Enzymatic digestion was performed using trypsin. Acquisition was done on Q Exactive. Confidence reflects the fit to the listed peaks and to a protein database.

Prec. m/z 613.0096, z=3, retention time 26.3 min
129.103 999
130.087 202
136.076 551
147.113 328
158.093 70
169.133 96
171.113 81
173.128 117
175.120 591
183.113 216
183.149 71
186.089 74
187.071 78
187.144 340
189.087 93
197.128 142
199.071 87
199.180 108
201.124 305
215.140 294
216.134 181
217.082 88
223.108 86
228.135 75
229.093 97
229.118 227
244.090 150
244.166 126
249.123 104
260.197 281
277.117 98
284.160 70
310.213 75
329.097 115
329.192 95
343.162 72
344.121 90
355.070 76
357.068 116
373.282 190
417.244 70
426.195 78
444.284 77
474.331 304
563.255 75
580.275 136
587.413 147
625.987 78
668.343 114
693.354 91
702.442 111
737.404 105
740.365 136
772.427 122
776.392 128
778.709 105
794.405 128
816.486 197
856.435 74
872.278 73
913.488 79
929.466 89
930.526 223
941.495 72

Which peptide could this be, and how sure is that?
#1 SKYNSLTINNDITLLK, 0.99

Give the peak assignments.
147.11 (y1), 260.20 (y2), 373.28 (y3), 187.14 (y3++), 474.33 (y4), 587.41 (y5), 702.44 (y6), 816.49 (y7), 930.53 (y8), 216.13 (b2), 580.28 (b5), 693.35 (b6), 794.41 (b7), 129.10 (y1-H2O), 130.09 (y1-NH3), 776.39 (b7-H2O), 343.16 (int. NDI), 344.12 (int. NND), 136.08 (immonium Y)